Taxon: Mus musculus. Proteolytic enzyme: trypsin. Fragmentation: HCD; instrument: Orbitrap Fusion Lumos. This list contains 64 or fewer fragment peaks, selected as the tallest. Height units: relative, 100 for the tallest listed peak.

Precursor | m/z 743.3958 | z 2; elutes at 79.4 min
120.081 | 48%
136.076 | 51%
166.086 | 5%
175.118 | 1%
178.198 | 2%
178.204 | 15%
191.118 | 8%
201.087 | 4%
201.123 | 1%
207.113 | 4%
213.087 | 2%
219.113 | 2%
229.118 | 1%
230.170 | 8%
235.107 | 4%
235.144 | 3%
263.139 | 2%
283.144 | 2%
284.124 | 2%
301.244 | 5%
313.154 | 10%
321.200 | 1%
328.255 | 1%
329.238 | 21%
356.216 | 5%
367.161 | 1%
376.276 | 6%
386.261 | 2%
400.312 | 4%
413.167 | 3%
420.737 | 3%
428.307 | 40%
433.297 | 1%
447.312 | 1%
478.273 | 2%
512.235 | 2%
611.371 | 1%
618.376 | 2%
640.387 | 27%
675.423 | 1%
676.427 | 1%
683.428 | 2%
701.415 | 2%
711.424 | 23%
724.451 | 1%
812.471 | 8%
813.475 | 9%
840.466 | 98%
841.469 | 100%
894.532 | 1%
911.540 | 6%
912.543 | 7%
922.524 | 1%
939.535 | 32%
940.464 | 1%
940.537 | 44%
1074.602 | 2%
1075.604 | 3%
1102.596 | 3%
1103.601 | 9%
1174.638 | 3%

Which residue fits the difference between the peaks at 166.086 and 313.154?
A difference of 147.068 is observed; it matches phenylalanine (F), residue mass 147.068.

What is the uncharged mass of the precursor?
Using (m/z − 1.00728) × 2, the mass is 1484.777 Da.

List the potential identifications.
[+229.1629]-VVPDAEVYAFF
Confidence in the match: confident
Competing matches: none close

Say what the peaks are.
- imm F, 120.081
- imm Y, 136.076
- y1, 166.086
- AF-CO internal, 191.118
- AE internal, 201.087
- EV-CO internal, 201.123
- YA-CO internal, 207.113
- PD internal, 213.087
- AF internal, 219.113
- EV internal, 229.118
- tag ion, 230.170
- YA internal, 235.107
- VY-CO internal, 235.144
- VY internal, 263.139
- PDA internal, 284.124
- a1, 301.244
- y2, 313.154
- b1, 329.238
- a2, 400.312
- PDAE internal, 413.167
- b2, 428.307
- PDAEV internal, 512.235
- b4, 640.387
- a5, 683.428
- b5, 711.424
- a6, 812.471
- b6, 840.466
- b6 13C, 841.469
- a7, 911.540
- b7, 939.535
- a8, 1074.602
- b8, 1102.596

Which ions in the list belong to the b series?
b1, b2, b4, b5, b6, b7 and b8.